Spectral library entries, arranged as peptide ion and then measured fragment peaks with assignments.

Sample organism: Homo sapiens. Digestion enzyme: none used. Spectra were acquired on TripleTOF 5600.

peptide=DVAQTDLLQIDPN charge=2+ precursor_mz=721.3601
<peaks>
136.0810 (9.34)
175.1080 (6.37)
187.1060 (6.41) a2
200.0860 (6.46)
213.1250 (14.55)
215.1070 (26.10) b2
230.1150 (100.00) y2
242.1640 (6.62)
280.1500 (11.70)
283.1480 (6.78)
286.1470 (6.79) b3
315.1420 (6.90)
322.1410 (12.21)
327.1530 (6.95)
330.1630 (6.96) int(TDL)
343.1870 (7.01)
345.1360 (28.05) y3
389.1550 (7.18)
396.1770 (8.76) b4-H2O
397.1700 (7.21) b4-NH3
399.2430 (8.79)
400.2380 (5.65)
405.2460 (10.86)
408.1830 (7.25)
418.1340 (7.29)
429.2000 (7.33)
441.2420 (7.37)
486.1970 (7.54)
498.2150 (11.38) b5-NH3
503.1900 (11.41)
507.2280 (7.62)
515.2520 (14.71) b5
523.2180 (7.68)
553.2410 (7.79)
568.2670 (7.85) y5-H2O
569.2050 (7.86)
586.2740 (33.47) y5
588.2820 (8.10)
598.3520 (7.97)
611.2380 (5.67)
614.3580 (8.03)
619.2130 (12.06)
627.3360 (5.42)
650.3220 (5.53)
684.4160 (8.29)
703.3030 (5.78)
705.3400 (8.37)
711.3820 (5.82)
725.3370 (8.44) b7-H2O
767.3730 (8.60)
797.3600 (6.25)
810.4850 (8.76)
815.3580 (12.68)
828.4330 (8.83) a8
850.4630 (6.52)
856.4260 (26.81) b8
862.3620 (8.95)
906.3340 (6.82)
911.4050 (6.84)
954.3980 (9.30)
959.5290 (9.32)
984.5070 (18.84) b9
996.4050 (9.46)
1079.5730 (7.76) b10-H2O
1097.5710 (19.68) b10
1125.4301 (9.94)
1138.5640 (8.11) y10-H2O
1143.6071 (5.01)
1150.5450 (5.02)
1154.7990 (5.03)
1156.5640 (5.03) y10
1168.6200 (5.05)
1173.9220 (5.06)
1202.6500 (5.12)
1212.6030 (15.41) b11
1220.4821 (5.15)
1220.6100 (5.15)
1236.6331 (8.68)
1239.5770 (5.19)
1253.5400 (5.21)
1261.6510 (5.23)
1271.4900 (10.49)
1275.0620 (5.26)
1278.6360 (5.26)
1280.5291 (5.26)
1306.5601 (5.31)
1310.5210 (5.32)
1313.5460 (9.15)
1324.5120 (5.35)
1325.6930 (5.35)
1333.5551 (5.36)
1340.4680 (5.38)
1346.6320 (5.39)
1431.6379 (5.55)
1442.8010 (5.57)
1461.6780 (5.61)
1472.7410 (5.62)
1474.6639 (5.63)
1488.5959 (10.25)
1519.6600 (10.46)
</peaks>
Match confidence: 99%